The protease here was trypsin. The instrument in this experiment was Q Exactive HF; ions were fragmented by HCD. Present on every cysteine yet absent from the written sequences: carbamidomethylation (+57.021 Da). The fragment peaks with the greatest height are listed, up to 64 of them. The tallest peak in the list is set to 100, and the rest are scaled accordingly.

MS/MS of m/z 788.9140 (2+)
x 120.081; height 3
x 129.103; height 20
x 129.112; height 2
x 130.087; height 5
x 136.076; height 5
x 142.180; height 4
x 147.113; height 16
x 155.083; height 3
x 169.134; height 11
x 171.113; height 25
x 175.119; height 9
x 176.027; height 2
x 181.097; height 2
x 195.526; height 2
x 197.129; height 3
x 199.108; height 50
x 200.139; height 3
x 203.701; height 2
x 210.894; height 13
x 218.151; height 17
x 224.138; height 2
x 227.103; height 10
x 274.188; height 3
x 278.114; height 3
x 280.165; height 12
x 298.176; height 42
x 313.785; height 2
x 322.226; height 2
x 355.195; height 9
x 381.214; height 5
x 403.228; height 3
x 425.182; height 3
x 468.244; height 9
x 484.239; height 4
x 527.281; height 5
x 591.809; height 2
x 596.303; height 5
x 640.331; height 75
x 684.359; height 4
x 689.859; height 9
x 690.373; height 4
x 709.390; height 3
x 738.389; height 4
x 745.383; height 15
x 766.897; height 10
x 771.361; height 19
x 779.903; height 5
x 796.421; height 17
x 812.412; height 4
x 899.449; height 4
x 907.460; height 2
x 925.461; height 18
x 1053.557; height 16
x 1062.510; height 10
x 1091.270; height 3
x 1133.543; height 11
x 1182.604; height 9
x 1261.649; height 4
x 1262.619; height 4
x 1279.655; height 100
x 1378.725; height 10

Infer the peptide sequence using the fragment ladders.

The precursor at m/z 788.9140 with charge 2+ has a neutral mass of 1575.813 Da.

For the y series, read from the C-terminus and start from water plus a proton (19.018):
y1 147.113: +128.095 = K
y2 218.151: +71.038 = A
y3 381.214: +163.063 = Y
y4 468.244: +87.030 = S
y5 596.303: +128.059 = Q
y6 709.390: +113.087 = L/I
y7 796.421: +87.031 = S
y8 925.461: +129.040 = E
y9 1053.557: +128.096 = K
y10 1182.604: +129.047 = E
y11 1279.655: +97.051 = P
y12 1378.725: +99.070 = V
Last y ion to whole peptide (MH+): 198.10 = possibly P + T (order not shown)

Start at 1.007 (a proton) and follow the b series from the N-terminus:
b2 199.108: +198.101 = possibly P + T (order not shown)
b3 298.176: +99.068 = V

Together the steps give {198.101}VPEKESLQSYAK, with each open stretch written as its mass. Mass does not tell L from I, so L stands for either.

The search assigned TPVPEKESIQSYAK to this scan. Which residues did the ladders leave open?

Gap 198.101 -> TP (198.100)
The peptide's calculated mass is 1575.814 Da.

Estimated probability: 99%
Ions assigned: 1279.655 = y11; 640.331 = y11^2; 199.108 = b2; 298.176 = b3; 171.113 = a2; 129.103 = y1-H2O; 925.461 = y8; 218.151 = y2; 796.421 = y7; 1053.557 = y9; 147.113 = y1; 280.165 = b3-H2O; 169.134 = internal PV-CO; 227.103 = internal PE; 1378.725 = y12; 1182.604 = y10; 355.195 = internal PEK; 468.244 = y4; 689.859 = y12^2; 130.087 = y1-NH3; 596.303 = y5; 136.076 = immonium Y; 779.903 = prec-H2O^2; 527.281 = y9^2; 381.214 = y3; 738.389 = y13^2; 684.359 = internal PEKESI; 1261.649 = y11-H2O; 1262.619 = y11-NH3; 484.239 = internal PEKE; 197.129 = internal PV; 709.390 = y6; 200.139 = y2-H2O; 181.097 = b2-H2O; 907.460 = y8-H2O; 591.809 = y10^2